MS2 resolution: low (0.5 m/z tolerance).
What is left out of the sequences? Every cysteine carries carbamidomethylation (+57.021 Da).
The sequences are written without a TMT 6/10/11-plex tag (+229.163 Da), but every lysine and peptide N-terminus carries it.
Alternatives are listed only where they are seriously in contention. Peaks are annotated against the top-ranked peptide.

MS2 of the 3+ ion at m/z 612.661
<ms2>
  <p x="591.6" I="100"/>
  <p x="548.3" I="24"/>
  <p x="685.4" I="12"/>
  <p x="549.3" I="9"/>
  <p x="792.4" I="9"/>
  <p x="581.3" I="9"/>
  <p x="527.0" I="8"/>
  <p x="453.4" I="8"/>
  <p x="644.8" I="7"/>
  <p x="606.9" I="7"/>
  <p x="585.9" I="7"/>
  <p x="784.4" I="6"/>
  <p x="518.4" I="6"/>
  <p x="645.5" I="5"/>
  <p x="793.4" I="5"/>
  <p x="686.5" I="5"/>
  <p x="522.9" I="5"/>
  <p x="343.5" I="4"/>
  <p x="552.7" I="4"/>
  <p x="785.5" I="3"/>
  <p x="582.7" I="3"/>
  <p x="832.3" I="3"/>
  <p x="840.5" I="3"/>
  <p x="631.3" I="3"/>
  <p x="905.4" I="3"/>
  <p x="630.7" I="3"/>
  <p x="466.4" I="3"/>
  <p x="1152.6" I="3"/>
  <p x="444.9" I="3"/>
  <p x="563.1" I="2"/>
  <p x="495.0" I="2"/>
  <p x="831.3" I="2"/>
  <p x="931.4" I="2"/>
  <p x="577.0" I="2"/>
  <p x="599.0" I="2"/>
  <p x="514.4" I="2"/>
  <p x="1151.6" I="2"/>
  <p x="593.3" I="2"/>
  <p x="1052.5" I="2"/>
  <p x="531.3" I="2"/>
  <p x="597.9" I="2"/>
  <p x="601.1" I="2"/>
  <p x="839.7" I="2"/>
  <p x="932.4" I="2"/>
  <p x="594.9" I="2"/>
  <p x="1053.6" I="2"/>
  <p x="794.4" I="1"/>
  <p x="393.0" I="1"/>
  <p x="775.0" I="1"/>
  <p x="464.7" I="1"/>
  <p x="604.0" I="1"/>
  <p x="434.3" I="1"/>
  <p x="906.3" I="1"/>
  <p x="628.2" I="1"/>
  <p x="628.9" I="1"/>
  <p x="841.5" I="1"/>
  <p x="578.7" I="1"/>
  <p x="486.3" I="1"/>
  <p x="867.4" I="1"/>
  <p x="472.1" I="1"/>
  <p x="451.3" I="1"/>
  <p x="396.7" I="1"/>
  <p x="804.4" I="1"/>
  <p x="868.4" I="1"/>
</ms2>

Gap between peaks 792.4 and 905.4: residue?
The distance between the peaks is 113.0, which fits the residue mass of leucine or isoleucine (L/I), 113.1.

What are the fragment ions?
y4: 548.3
y5 +H: 685.4
y6 +V: 784.4
y7 +M(ox): 931.4
y7++: 466.4
y8++ +L: 522.9
b3 +SYT: 581.3
b5 +PN: 792.4
b6 +L: 905.4
b7++ +M(ox): 527.0
b9++ +VH: 644.8
b12++ +PYL: 831.3
y4 isotope: 549.3
y5 isotope: 686.5
y6 isotope: 785.5
b5 isotope: 793.4
b6 isotope: 906.3

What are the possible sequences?
SYTPNLM(ox)VHPYLR (0.99)

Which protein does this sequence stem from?
ATP-dependent (S)-NAD(P)H-hydrate dehydratase (NNR2, P36059), residues 77 to 89.

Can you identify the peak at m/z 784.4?
Ion y6 is the peak at m/z 784.4: the last 6 residues (VHPYLR), charge 1+.